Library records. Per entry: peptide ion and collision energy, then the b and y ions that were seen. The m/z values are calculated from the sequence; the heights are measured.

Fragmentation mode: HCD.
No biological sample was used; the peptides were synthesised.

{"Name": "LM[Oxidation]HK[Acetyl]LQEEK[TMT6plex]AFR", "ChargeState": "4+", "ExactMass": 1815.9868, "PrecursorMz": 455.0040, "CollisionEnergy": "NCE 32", "msms": [[710.41, 18, "y9++"], [681.38, 6, "b5"], [625.36, 24, "y8++"], [568.82, 77, "y7++"], [568.64, 24, "y11+++"], [568.29, 27, "b4"], [548.30, 2, "b11+++"], [519.63, 23, "y10+++"], [504.79, 100, "y6++"], [499.28, 2, "b10+++"], [473.94, 2, "y9+++"], [440.27, 39, "y5++"], [405.22, 4, "b6++"], [398.19, 7, "b3"], [393.22, 9, "y3"], [375.74, 26, "y4++"], [341.19, 5, "b5++"], [322.19, 4, "y2"], [284.65, 7, "b4++"], [175.12, 22, "y1"]]}

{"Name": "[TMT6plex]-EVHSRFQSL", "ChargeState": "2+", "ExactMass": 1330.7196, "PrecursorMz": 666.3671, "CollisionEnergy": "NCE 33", "msms": [[973.52, 78, "y8"], [874.45, 83, "y7"], [737.39, 37, "y6"], [650.36, 12, "y5"], [600.82, 93, "b8++"], [595.34, 54, "b3"], [557.30, 89, "b7++"], [493.27, 60, "b6++"], [458.28, 63, "b2"], [419.74, 73, "b5++"], [359.21, 100, "b1"]]}

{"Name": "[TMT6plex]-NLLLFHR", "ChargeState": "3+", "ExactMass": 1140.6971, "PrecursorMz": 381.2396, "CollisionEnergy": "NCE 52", "msms": [[459.25, 3, "y3"], [457.30, 10, "b2"], [344.21, 100, "b1"], [343.21, 4, "y5++"], [312.18, 6, "y2"], [175.12, 28, "y1"], [156.59, 2, "y2++"]]}

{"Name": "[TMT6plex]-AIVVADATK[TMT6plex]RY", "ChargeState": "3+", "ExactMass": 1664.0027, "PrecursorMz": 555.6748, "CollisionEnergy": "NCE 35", "msms": [[1152.66, 2, "y8"], [1053.59, 3, "y7"], [982.55, 3, "y6"], [798.49, 29, "b6"], [683.47, 4, "b5"], [682.91, 9, "y10++"], [626.37, 7, "y9++"], [612.43, 14, "b4"], [576.83, 2, "y8++"], [527.30, 4, "y7++"], [513.36, 29, "b3"], [434.27, 100, "y5++"], [414.29, 18, "b2"], [301.21, 13, "b1"], [182.08, 2, "y1"]]}

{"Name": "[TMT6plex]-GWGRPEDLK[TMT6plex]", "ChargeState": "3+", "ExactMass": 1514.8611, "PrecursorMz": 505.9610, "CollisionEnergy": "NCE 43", "msms": [[1140.60, 1, "b8"], [1027.52, 4, "b7"], [830.48, 36, "y5"], [733.43, 18, "y4"], [686.39, 2, "b4"], [615.35, 4, "y8++"], [604.39, 36, "y3"], [570.80, 3, "b8++"], [530.29, 39, "b3"], [522.31, 7, "y7++"], [514.26, 74, "b7++"], [489.36, 100, "y2"], [473.27, 41, "b2"], [456.75, 23, "b6++"], [415.74, 11, "y5++"], [392.23, 2, "b5++"], [376.28, 83, "y1"], [343.70, 45, "b4++"], [287.19, 46, "b1"]]}

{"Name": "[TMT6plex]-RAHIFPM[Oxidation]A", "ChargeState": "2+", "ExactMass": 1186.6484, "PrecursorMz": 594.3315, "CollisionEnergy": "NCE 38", "msms": [[854.52, 69, "b5"], [707.45, 41, "b4"], [549.81, 10, "b7++"], [481.21, 12, "y4"], [476.29, 43, "b6++"], [457.31, 7, "b2"], [427.76, 88, "b5++"], [386.27, 17, "b1"], [354.23, 43, "b4++"], [334.14, 100, "y3"], [237.09, 21, "y2"]]}

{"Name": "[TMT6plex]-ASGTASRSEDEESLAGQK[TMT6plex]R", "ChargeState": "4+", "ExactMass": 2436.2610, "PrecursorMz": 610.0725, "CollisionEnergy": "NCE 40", "msms": [[889.42, 6, "b16++"], [860.91, 6, "b15++"], [825.39, 12, "b14++"], [789.40, 50, "y12++"], [788.49, 12, "y5"], [768.85, 69, "b13++"], [755.06, 44, "b18+++"], [745.89, 19, "y11++"], [725.34, 56, "b12++"], [717.46, 12, "y4"], [713.03, 19, "y18+++"], [704.38, 19, "b6"], [681.36, 44, "y10++"], [660.82, 44, "b11++"], [623.85, 75, "y9++"], [617.35, 38, "b5"], [596.29, 100, "b10++"], [559.33, 31, "y8++"], [546.31, 44, "b4"], [538.78, 12, "b9++"], [494.81, 50, "y7++"], [451.29, 6, "y6++"], [445.26, 19, "b3"], [430.74, 19, "b7++"], [394.75, 12, "y5++"], [388.24, 6, "b2"], [359.23, 6, "y4++"], [301.21, 12, "b1"], [175.12, 50, "y1"]]}

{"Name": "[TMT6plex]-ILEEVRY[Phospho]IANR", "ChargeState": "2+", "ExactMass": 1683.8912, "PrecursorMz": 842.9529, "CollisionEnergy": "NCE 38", "msms": [[1510.79, 6, "b10"], [1396.74, 3, "b9"], [1342.65, 6, "y10"], [1229.57, 2, "y9"], [1212.62, 3, "b7"], [1100.52, 4, "y8"], [971.48, 9, "y7"], [969.59, 5, "b6"], [872.41, 5, "y6"], [755.90, 30, "b10++"], [716.31, 6, "y5"], [714.42, 39, "b4"], [698.88, 9, "b9++"], [671.83, 15, "y10++"], [663.36, 11, "b8++"], [615.29, 4, "y9++"], [606.82, 6, "b7++"], [585.38, 41, "b3"], [550.77, 4, "y8++"], [486.24, 6, "y7++"], [485.30, 7, "b6++"], [473.28, 9, "y4"], [456.34, 42, "b2"], [360.20, 17, "y3"], [343.25, 100, "b1"], [289.16, 21, "y2"], [175.12, 64, "y1"]]}

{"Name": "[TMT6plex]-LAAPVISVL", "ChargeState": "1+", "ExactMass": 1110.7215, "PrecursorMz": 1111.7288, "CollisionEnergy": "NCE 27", "msms": [[980.63, 33, "b8"], [881.57, 33, "b7"], [794.53, 59, "b6"], [769.48, 2, "y8"], [698.44, 5, "y7"], [681.45, 44, "b5"], [627.41, 17, "y6"], [582.38, 5, "b4"], [485.33, 100, "b3"], [431.29, 2, "y4"], [414.29, 28, "b2"], [343.25, 14, "b1"]]}

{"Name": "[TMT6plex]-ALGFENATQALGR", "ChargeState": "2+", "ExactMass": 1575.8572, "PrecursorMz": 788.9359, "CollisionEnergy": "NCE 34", "msms": [[1345.73, 4, "b11"], [1276.66, 40, "y12"], [1232.65, 16, "b10"], [1163.58, 60, "y11"], [1161.61, 10, "b9"], [1106.56, 12, "y10"], [1033.55, 13, "b8"], [959.49, 17, "y9"], [932.50, 18, "b7"], [861.47, 18, "b6"], [830.45, 32, "y8"], [747.42, 36, "b5"], [716.40, 10, "y7"], [645.37, 10, "y6"], [618.38, 24, "b4"], [544.32, 6, "y5"], [471.31, 32, "b3"], [416.26, 13, "y4"], [414.29, 56, "b2"], [345.22, 7, "y3"], [301.21, 100, "b1"], [232.14, 16, "y2"], [175.12, 29, "y1"]]}

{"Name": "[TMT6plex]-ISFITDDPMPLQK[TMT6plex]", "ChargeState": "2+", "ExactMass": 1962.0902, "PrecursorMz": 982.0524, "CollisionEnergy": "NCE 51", "msms": [[1021.54, 7, "b7"], [906.51, 6, "b6"], [845.51, 1, "y5"], [791.49, 2, "b5"], [714.47, 10, "y4"], [690.44, 11, "b4"], [617.42, 5, "y3"], [577.35, 40, "b3"], [504.33, 15, "y2"], [430.29, 100, "b2"], [376.28, 29, "y1"], [343.25, 81, "b1"]]}